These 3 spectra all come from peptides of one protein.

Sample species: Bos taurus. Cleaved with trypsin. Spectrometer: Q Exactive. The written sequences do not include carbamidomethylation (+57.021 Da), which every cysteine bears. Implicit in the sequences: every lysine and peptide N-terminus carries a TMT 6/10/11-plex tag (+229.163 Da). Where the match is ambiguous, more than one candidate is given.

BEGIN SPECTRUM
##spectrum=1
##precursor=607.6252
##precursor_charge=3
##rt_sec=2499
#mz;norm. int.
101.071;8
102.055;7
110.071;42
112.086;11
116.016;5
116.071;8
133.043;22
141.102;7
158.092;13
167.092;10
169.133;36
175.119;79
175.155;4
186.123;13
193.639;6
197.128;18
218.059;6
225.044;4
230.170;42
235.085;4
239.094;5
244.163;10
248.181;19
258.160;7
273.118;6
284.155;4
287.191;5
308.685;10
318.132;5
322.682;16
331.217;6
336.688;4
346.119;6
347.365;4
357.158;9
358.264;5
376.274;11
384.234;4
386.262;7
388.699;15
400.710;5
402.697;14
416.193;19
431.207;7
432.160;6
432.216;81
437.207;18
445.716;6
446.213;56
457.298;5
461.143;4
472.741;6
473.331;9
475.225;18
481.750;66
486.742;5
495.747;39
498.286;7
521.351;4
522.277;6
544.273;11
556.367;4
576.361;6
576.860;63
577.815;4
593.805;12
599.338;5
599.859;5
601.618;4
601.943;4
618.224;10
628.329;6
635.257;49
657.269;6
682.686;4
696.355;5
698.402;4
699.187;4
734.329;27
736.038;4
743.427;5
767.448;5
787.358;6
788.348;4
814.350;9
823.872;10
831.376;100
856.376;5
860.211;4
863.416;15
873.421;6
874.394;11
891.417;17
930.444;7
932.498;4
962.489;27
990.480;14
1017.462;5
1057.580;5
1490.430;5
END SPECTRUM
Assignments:
  175.12 y1
  475.23 y4
  635.26 y5
  318.13 y5 2+
  734.33 y6
  831.38 y7
  416.19 y7 2+
  930.44 y8
  193.64 b1 2+
  258.16 b2 2+
  322.68 b3 2+
  402.70 b4 2+
  891.42 b5
  446.21 b5 2+
  990.48 b6
  495.75 b6 2+
  544.27 b7 2+
  593.81 b8 2+
  823.87 b12 2+
  158.09 y1-NH3
  273.12 y2-NH3
  618.22 y5-NH3
  814.35 y7-NH3
  498.29 b2-NH3
  787.36 b4-NH3
  874.39 b5-NH3
  437.21 b5-H2O 2+
  486.74 b6-H2O 2+
  962.49 a6
  601.62 precursor-H2O 3+
  601.94 precursor-NH3 3+
  169.13 internal VP-CO
  197.13 internal VP
  218.06 internal CG
  346.12 internal CGQ
  357.16 internal PVC
  461.14 internal CGQD
  657.27 internal PVCGQD
  101.07 immonium Q
  102.06 immonium E
  112.09 immonium R-NH3
  133.04 immonium C(cam)
  230.17 whole tag
Hits:
#1 REECSVPVCGQDR (99%)

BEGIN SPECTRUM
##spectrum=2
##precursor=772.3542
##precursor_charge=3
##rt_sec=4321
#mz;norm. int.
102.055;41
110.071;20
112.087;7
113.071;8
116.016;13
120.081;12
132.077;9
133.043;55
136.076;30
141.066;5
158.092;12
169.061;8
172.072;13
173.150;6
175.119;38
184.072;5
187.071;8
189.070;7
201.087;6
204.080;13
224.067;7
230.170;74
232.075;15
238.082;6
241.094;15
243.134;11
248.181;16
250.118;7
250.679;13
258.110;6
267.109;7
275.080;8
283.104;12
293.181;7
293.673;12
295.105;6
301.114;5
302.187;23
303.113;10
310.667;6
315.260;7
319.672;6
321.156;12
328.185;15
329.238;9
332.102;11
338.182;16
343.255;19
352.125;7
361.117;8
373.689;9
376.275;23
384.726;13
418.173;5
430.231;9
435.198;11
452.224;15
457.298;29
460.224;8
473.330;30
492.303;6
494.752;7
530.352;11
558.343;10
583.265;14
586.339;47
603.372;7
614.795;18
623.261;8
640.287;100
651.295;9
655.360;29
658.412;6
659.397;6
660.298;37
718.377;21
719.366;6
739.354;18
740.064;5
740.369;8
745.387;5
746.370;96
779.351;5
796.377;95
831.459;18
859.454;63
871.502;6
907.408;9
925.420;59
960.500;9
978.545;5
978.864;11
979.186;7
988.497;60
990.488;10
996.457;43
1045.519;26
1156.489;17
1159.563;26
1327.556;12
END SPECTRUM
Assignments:
  175.12 y1
  338.18 y2
  452.22 y3
  583.27 y4
  640.29 y5
  739.35 y6
  796.38 y7
  925.42 y8
  996.46 y9
  1156.49 y10
  1327.56 y12
  343.26 b1
  457.30 b2
  586.34 b3
  746.37 b4
  859.45 b5
  988.50 b6
  1045.52 b7
  1159.56 b8
  158.09 y1-NH3
  321.16 y2-NH3
  435.20 y3-NH3
  623.26 y5-NH3
  779.35 y7-NH3
  907.41 y8-H2O
  315.26 a1
  558.34 a3
  718.38 a4
  831.46 a5
  960.50 a6
  169.06 internal EG-H2O
  172.07 internal GN
  187.07 internal EG
  189.07 internal GM
  201.09 internal AE
  204.08 internal CA-CO
  232.08 internal CA
  243.13 internal LE
  258.11 internal AEG
  275.08 internal NC
  283.10 internal EGN-H2O
  301.11 internal EGN
  303.11 internal GMN
  332.10 internal GNC
  361.12 internal CAE
  102.06 immonium E
  112.09 immonium R-NH3
  133.04 immonium C(cam)
  136.08 immonium Y
  230.17 whole tag
Hits:
#1 LNECLEGNCAEGVGMNYR (99%)

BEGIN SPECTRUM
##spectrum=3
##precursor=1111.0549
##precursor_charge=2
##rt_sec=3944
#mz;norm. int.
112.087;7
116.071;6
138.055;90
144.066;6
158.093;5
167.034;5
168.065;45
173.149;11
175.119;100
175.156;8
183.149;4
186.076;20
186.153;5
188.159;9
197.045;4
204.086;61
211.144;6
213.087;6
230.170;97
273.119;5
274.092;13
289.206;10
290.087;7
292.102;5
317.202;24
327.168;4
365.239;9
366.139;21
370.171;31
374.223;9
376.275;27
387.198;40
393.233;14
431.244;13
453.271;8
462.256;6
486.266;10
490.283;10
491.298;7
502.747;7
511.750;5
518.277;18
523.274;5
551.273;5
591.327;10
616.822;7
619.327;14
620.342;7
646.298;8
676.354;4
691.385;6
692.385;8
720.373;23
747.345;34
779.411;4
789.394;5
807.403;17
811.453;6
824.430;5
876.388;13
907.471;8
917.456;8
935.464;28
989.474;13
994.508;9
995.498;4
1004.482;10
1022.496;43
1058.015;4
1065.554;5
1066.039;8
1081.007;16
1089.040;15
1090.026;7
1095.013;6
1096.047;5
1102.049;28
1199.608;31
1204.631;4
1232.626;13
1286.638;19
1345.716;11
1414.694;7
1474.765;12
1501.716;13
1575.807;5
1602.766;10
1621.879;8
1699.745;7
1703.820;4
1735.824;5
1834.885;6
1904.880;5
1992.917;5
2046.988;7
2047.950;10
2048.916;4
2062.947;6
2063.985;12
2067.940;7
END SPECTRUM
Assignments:
  175.12 y1
  387.20 y3
  486.27 y4
  646.30 y5
  747.35 y6
  876.39 y7
  989.47 y8
  1199.61 y10
  1286.64 y11
  1414.69 y12
  1501.72 y13
  1602.77 y14
  1703.82 y15
  317.20 b1
  374.22 b2
  431.24 b3
  518.28 b4
  619.33 b5
  720.37 b6
  807.40 b7
  935.46 b8
  1022.50 b9
  1232.63 b11
  1345.72 b12
  1474.77 b13
  1575.81 b14
  1735.82 b15
  2046.99 b18
  158.09 y1-NH3
  273.12 y2-NH3
  370.17 y3-NH3
  789.39 b7-H2O
  917.46 b8-H2O
  1004.48 b9-H2O
  289.21 a1
  490.28 a4
  591.33 a5
  779.41 a7
  907.47 a8
  1204.63 a11
  1102.05 precursor-H2O 2+
  183.15 internal PL-CO
  211.14 internal PL
  213.09 internal PD
  453.27 internal PLLE
  112.09 immonium R-NH3
  230.17 whole tag
Hits:
#1 SGGSTTSQSPLLETCVPDR (99%)

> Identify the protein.
Prothrombin (F2, P00735).

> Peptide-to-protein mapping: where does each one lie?
LNECLEGNCAEGVGMNYR (101-118), REECSVPVCGQDR (179-191), SGGSTTSQSPLLETCVPDR (200-218).

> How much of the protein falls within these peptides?
They cover 8% of the protein, 50 of its 625 residues.